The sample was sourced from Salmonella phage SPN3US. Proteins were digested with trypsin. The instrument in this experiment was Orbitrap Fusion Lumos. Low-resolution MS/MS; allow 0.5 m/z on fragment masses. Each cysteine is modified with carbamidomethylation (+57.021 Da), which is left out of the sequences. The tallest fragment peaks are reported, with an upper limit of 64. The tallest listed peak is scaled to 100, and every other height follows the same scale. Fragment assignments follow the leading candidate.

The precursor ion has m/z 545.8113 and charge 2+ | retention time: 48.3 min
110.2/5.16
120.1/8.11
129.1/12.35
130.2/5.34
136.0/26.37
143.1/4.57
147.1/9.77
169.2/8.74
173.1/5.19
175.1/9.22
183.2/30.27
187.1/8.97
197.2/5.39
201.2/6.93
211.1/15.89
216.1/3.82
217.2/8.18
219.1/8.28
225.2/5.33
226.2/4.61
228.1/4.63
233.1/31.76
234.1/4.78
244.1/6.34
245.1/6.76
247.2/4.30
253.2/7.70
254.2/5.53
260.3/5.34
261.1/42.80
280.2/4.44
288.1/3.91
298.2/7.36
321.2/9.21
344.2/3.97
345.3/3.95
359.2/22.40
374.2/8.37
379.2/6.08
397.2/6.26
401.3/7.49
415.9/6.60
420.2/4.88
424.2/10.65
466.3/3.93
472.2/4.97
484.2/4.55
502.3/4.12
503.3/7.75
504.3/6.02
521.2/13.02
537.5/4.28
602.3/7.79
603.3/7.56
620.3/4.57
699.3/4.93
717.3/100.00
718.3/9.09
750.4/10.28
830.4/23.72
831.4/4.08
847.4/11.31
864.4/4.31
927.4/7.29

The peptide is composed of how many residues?
10 residues.

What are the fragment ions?
717.3 y7+, 261.1 b2+, 233.1 a2+, 830.4 y8+, 359.2 y7++, 521.2 y5+, 129.1 y1-H2O+, 147.1 y1+, 321.2 y3+, 718.3 y7+ iso1, 374.2 b3+, 602.3 y6-H2O+, 503.3 y5-H2O+, 699.3 y7-H2O+, 420.2 y4+, 234.1 y2+, 620.3 y6+, 831.4 y8+ iso1, 216.1 y2-H2O+

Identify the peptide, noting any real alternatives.
YPIPVTVSSK
Match confidence: 99%
Other candidates: none found

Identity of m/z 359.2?
m/z 359.2: y7++, the last 7 residues (PVTVSSK), charge 2+.

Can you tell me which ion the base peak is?
The ion observed at m/z 717.3 is y7+. It represents the last 7 residues (PVTVSSK), charge 1+.

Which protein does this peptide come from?
DNA-directed RNA polymerase (SPN3US_0034, G5DEC7), residues 440 to 449.